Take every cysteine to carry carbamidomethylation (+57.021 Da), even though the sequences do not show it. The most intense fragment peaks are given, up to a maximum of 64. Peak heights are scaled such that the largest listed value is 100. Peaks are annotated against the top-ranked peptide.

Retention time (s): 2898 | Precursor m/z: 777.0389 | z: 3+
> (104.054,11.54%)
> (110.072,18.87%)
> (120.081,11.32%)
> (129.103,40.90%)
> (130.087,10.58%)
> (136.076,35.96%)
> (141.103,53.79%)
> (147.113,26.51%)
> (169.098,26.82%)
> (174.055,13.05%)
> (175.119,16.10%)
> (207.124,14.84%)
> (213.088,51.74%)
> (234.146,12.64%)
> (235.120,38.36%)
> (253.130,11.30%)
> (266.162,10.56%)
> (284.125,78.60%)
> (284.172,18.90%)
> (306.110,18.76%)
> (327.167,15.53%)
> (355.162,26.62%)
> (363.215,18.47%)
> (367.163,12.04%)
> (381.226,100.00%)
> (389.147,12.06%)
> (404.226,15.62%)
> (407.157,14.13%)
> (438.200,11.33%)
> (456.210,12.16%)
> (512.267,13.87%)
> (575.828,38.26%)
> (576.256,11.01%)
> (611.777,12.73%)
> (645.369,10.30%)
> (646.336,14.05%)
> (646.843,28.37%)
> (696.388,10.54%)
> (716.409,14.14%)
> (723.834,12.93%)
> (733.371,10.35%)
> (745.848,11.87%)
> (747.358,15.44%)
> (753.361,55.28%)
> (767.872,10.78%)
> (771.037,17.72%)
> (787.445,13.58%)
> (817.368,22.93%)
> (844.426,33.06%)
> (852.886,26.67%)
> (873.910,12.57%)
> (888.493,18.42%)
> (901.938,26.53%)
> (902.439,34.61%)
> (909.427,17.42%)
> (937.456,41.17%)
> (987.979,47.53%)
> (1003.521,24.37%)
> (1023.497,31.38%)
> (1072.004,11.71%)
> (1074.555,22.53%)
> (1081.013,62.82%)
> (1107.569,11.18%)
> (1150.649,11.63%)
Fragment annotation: 147.113: y1; 284.172: y2; 381.226: y3; 512.267: y4; 696.388: y6; 1107.569: y9; 844.426: y14^2; 901.938: y15^2; 937.456: y16^2; 987.979: y17^2; 1023.497: y18^2; 1081.013: y19^2; 753.361: y20^3; 169.098: b2; 284.125: b3; 355.162: b4; 456.210: b5; 611.777: b12^2; 817.368: b15^2; 852.886: b16^2; 909.427: b17^2; 129.103: y1-18; 130.087: y1-17; 266.162: y2-18; 363.215: y3-18; 1072.004: y19-18^2; 438.200: b5-18; 141.103: a2; 327.167: a4; 771.037: parent-18^3; 207.124: int. PH-28; 213.088: int. PD; 235.120: int. PH; 104.054: imm(M); 110.072: imm(H); 120.081: imm(F); 136.076: imm(Y); 902.439: y15^2 M+1
Best hit: APDATADTGRHEFTYALMPHK
Certainty: 99%
Chemical formula: C102H153N29O32S; Calculated monoisotopic mass: 2328.0957 Da; Mass error: -0.4 ppm; Precursor neutral mass: 2328.095 Da

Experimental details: The sample was taken from Homo sapiens. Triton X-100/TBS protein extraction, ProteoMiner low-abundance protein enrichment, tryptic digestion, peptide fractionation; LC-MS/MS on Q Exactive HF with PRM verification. The sample was digested using trypsin. Fragmented using HCD.